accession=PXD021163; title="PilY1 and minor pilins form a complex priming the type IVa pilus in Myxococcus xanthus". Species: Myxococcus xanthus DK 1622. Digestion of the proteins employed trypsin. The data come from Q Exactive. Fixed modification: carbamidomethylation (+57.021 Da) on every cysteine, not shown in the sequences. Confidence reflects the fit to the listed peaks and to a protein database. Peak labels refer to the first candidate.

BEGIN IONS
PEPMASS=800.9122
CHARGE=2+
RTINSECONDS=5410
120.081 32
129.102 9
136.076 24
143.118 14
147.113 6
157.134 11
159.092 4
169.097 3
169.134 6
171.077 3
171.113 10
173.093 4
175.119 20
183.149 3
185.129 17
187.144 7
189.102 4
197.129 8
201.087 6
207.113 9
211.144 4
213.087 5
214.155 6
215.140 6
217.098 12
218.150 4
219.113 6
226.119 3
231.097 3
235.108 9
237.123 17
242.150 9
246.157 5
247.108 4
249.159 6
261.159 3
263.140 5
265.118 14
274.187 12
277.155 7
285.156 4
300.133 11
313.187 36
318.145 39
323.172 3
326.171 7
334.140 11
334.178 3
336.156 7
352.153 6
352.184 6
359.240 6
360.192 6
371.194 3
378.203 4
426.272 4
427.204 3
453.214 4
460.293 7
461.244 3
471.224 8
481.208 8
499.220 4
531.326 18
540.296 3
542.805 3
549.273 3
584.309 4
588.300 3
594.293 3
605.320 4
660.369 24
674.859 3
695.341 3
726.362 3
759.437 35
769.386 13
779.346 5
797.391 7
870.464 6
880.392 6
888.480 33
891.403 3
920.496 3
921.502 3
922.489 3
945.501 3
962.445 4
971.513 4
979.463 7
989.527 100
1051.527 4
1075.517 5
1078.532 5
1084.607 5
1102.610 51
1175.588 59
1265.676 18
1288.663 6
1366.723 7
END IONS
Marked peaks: y1 (175.119), y2 (246.157), y3 (359.240), y4 (460.293), y5 (531.326), y6 (660.369), y7 (759.437), y8 (888.480), y9 (989.527), y10 (1102.610), y11 (1265.676), y12 (1366.723), b2 (235.108), b3 (336.156), b4 (499.220), y8-H2O (870.464), y9-H2O (971.513), y10-H2O (1084.607), y10-H2O^2 (542.805), y12-H2O^2 (674.859), b2-H2O (217.098), b3-H2O (318.145), b4-H2O (481.208), b5-H2O (594.293), b6-H2O (695.341), a2 (207.113), a4 (471.224), internal-AT (173.093), internal-LT-CO (187.144), internal-LT-H2O (197.129), internal-EA (201.087), internal-TE-H2O (213.087), internal-LT (215.140), internal-TE (231.097), internal-TY-CO (237.123), internal-TY-H2O (247.108), internal-YL-CO (249.159), internal-TY (265.118), internal-YL (277.155), internal-STY-H2O (334.140), internal-STY (352.153), internal-TYL-H2O (360.192), internal-TYL (378.203), imm F (120.081), imm Y (136.076)
Proposed sequence: FSTYLTEVEATLAR
Probability correct: 99%
Mods: none; Chemical formula: C72H113N17O24; Error: -2.9 ppm; Bond coverage: 12 of 13; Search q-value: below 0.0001; Protein's organism: Myxococcus xanthus; Order not fixed by the main ion series: F1-S2
Likely also present: ALQLPVVTGTEWMR [z=2] - b2 (185.129), b3 (313.187), b4 (426.272), y6 (779.346), y8 (979.463), y9 (1078.532), y10 (1175.588)